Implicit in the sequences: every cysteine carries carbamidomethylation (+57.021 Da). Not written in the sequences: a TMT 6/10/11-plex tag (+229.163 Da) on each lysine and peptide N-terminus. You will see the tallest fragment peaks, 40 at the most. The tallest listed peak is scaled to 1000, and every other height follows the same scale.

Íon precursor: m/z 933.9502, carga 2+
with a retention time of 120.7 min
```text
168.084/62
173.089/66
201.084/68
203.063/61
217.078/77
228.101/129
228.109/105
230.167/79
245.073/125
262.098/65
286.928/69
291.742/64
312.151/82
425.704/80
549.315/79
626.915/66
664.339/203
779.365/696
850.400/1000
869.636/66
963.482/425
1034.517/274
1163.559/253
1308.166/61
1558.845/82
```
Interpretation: TAFDDAIAELDTLNE - 0.99
Molecular formula: C78[13C]4H128N17[15N]O31
Protein match: 14-3-3 protein gamma (Ywhag, P61982)
Location: 199-213
Neutral mass: 1865.886 Da
Specificity: one end was not made by the enzyme
Residues the ladder does not order: T1-F3, L10-L13, N14-E15
Fragment annotation:
y2: 262.098
b3: 549.315
b4: 664.339
b5: 779.365
b6: 850.400
b7: 963.482
b8: 1034.517
b9: 1163.559
y2-17: 245.073
AE-28 internal: 173.089
AE internal: 201.084
DT internal: 217.078
whole tag: 230.167

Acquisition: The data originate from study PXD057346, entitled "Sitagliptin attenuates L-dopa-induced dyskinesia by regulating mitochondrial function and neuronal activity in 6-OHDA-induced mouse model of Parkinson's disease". The sample was obtained from Mus musculus. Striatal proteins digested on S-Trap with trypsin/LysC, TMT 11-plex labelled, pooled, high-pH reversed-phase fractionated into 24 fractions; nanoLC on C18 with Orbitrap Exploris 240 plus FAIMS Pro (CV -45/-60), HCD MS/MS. The sample: run type: fraction series; material: striatum; mixed conditions: vehicle + L-dopa and sitagliptin + L-dopa; fraction: fraction 01. Digest: trypsin. The instrument in this experiment was Orbitrap Exploris 240; ions were fragmented by HCD.